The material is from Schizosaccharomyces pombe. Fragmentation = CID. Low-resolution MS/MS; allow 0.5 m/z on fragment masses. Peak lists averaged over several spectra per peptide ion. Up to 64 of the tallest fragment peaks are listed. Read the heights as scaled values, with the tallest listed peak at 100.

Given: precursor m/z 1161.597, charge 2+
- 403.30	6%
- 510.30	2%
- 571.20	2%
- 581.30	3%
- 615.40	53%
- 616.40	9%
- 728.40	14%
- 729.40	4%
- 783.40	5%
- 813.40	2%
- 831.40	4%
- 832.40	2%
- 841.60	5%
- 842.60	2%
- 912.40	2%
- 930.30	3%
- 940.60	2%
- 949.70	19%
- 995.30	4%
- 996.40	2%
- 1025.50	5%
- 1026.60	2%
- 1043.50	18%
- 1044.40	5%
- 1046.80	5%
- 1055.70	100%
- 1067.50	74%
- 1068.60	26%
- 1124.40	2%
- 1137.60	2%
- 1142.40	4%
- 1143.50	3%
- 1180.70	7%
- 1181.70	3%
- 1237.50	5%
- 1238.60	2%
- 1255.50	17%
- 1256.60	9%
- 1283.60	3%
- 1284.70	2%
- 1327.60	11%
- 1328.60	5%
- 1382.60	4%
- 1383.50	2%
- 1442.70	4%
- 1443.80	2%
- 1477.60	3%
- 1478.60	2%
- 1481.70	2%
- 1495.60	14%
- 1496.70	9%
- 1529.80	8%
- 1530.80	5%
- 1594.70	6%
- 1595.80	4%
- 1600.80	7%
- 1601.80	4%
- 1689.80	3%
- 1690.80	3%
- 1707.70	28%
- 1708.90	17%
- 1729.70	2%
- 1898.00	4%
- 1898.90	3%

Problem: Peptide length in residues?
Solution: Length: 21 residues.

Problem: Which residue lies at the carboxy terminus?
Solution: Arginine [R].

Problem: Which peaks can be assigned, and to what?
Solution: 403.30 y3 +VER, 615.40 y5 +PD, 728.40 y6 +I, 841.60 y7 +L, 1067.50 y9 +PE, 1180.70 y10 +L, 1327.60 y11 +F, 1442.70 y12 +D, 1529.80 y13 +S, 1600.80 y14 +A, 1898.00 y17 +PAE, 949.70 y17²⁺, 1055.70 y19²⁺ +PD, 995.30 b10, 1142.40 b11 +F, 1255.50 b12 +L, 1481.70 b14 +PE, 1594.70 b15 +L, 1707.70 b16 +I, 1124.40 b11-H2O, 1237.50 b12-H2O, 1689.80 b16-H2O, 616.40 y5+i, 729.40 y6+i, 842.60 y7+i, 996.40 b10+i, 1068.60 y9+i, 1143.50 b11+i, 1181.70 y10+i, 1238.60 b12-H2O+i, 1256.60 b12+i, 1328.60 y11+i, 1443.80 y12+i, 1530.80 y13+i, 1595.80 b15+i, 1601.80 y14+i, 1690.80 b16-H2O+i, 1898.90 y17+i

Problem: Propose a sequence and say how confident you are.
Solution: LVPDPAEASDFLPELIPDVER, 0.99

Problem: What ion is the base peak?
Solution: The peak at m/z 1055.70 is assigned to y19²⁺, which represents the last 19 residues (PDPAEASDFLPELIPDVER), charge 2+.

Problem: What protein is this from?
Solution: mRNA export factor elf1 (elf1, O14134), residues 285 to 305.